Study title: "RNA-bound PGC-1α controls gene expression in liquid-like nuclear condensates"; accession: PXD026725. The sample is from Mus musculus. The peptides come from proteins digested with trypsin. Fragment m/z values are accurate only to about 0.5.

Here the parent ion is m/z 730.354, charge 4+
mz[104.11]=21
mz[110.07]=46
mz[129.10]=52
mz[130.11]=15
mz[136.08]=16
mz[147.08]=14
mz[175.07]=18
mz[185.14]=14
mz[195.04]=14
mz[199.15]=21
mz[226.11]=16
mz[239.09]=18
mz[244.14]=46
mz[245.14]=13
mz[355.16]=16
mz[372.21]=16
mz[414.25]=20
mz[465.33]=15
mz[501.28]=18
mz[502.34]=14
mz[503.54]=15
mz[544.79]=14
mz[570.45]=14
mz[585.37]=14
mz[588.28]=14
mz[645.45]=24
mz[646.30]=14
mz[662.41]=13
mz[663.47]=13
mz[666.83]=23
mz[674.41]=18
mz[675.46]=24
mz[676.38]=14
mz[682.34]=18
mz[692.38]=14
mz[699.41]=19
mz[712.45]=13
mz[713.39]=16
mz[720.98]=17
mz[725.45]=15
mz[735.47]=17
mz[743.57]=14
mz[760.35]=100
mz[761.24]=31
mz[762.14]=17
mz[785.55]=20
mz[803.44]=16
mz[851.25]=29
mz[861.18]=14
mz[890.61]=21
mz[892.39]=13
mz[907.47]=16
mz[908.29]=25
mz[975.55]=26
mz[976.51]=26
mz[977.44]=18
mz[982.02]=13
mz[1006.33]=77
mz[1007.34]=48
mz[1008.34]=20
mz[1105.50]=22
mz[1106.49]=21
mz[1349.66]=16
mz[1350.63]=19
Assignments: 147.08 y(1) +K; 244.14 y(2) +P; 372.21 y(3) +Q; 674.41 y(6) +SSK; 803.44 y(7) +E; 890.61 y(8) +S; 1349.66 y(12); 675.46 y(12)++; 851.25 y(15)++ +LTH; 907.47 y(16)++ +L; 414.25 b(4); 501.28 b(5) +S; 588.28 b(6) +S; 645.45 b(7) +G; 760.35 b(8) +D; 1006.33 b(10) +MD; 1105.50 b(11) +V; 129.10 a(1) or y(1)-H2O; 104.11 immonium M; 110.07 immonium H; 761.24 b(8) M+1; 1007.34 b(10) M+1
Peptide call: RGAESSGDMDVLLTHPNFTSESSKQPK [very high, 99%]
Modifications: none
Monoisotopic mass: 2917.3876 Da
Explained intensity: 50%
Backbone bonds with an ion: 15 of 26
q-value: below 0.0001
From protein: DNA polymerase beta (Polb, Q8K409)
Residues: 183-209
Order taken from the database: R1-E4, M9-D10, L13-H15, P16-T19, S22-K24